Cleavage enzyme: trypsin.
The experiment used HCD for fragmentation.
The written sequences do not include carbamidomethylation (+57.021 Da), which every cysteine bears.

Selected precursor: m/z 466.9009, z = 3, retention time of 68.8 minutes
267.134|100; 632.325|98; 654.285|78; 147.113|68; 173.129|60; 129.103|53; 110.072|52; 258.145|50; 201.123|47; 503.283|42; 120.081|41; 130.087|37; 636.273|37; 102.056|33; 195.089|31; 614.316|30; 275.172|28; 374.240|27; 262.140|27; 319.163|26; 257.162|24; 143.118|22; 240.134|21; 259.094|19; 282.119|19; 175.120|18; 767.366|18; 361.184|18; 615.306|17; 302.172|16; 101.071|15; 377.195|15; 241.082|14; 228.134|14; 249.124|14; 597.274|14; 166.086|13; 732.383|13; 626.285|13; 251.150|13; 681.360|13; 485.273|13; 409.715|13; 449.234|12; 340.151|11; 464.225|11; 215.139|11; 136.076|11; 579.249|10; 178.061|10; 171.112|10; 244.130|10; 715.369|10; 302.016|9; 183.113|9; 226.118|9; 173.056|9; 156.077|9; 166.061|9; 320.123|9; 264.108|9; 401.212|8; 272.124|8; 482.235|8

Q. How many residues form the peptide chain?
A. 13 residues in total.

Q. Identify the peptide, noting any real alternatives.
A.
  GHSLSDGLEEVQK - 99%

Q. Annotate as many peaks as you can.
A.
m/z 632.325: y5
m/z 654.285: b7
m/z 147.113: y1
m/z 173.129: int(SL-CO)
m/z 129.103: y1-H2O
m/z 110.072: immonium H
m/z 258.145: y2-NH3
m/z 201.123: int(SL)
m/z 503.283: y4
m/z 130.087: y1-NH3
m/z 636.273: b7-H2O
m/z 102.056: immonium E
m/z 195.089: b2
m/z 614.316: y5-H2O
m/z 275.172: y2
m/z 374.240: y3
m/z 257.162: y2-H2O
m/z 143.118: int(GL-CO)
m/z 259.094: int(EE)
m/z 282.119: b3
m/z 767.366: b8
m/z 101.071: immonium Q
m/z 377.195: b4-H2O
m/z 241.082: int(EE-H2O)
m/z 228.134: int(VQ)
m/z 626.285: a7
m/z 485.273: y4-H2O
m/z 464.225: b5-H2O
m/z 579.249: b6-H2O
m/z 171.112: int(GL)
m/z 183.113: int(SL-H2O)
m/z 173.056: int(DG)
m/z 264.108: b3-H2O
m/z 482.235: b5

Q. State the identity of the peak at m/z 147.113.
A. The peak at m/z 147.113 is y1: the last residue (K), charge 1+.

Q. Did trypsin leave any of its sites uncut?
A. Zero.

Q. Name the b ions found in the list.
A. b2, b3, b5, b7 and b8.

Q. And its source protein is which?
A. Metaxin-2 (MTX2, O75431), residues 96 to 108.